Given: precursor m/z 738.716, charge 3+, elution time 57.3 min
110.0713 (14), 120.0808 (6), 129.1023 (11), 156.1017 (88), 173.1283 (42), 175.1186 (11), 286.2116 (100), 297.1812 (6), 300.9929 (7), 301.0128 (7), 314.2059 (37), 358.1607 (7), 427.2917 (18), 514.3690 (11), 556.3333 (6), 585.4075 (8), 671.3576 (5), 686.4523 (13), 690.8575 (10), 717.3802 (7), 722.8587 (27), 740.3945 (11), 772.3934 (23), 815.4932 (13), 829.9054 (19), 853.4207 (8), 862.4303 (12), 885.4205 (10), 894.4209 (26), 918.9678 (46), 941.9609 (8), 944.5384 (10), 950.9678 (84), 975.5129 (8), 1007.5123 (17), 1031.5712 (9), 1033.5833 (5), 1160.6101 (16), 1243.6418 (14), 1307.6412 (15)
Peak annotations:
- y1, 175.1186
- y4, 514.3690
- y5, 585.4075
- y6, 686.4523
- y7, 815.4932
- y8, 944.5384
- y9, 1031.5712
- y10, 1160.6101
- y11, 1307.6412
- y12^2, 722.8587
- y13^2, 772.3934
- y14^2, 829.9054
- y15^2, 894.4209
- y16^2, 950.9678
- y17^2, 1007.5123
- b2, 314.2059
- b3, 427.2917
- b4, 556.3333
- b5, 671.3576
- y12-64^2, 690.8575
- y13-64^2, 740.3945
- y15-64^2, 862.4303
- y15-18^2, 885.4205
- y16-64^2, 918.9678
- y16-18^2, 941.9609
- y17-64^2, 975.5129
- b2-17, 297.1812
- a1, 173.1283
- a2, 286.2116
- prec-64^3, 717.3802
- LED internal, 358.1607
- imm. H, 110.0713
Top hit: K(lac)LLEDVHM(ox)ESEETALLLR (90%)
Modified residues: lactylation on K1 and oxidation on M8
Theoretical neutral mass: 2213.1249 Da
Explained intensity: 81%
Bonds covered: 15 of 17
Source protein: Paramyosin (LOC113214604, A0A9C6XB10)
Residues: 73-90
Residues the ladder does not order: none

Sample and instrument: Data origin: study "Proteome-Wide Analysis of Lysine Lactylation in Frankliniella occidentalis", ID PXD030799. Sample species: Frankliniella sp. BIOUG14947-G11. Conditions of this sample: material: whole insect; extract: anti-lactyllysine immunoaffinity enrichment. The digestion used trypsin. The measurements used Q Exactive HF as the mass spectrometer and HCD for fragmentation.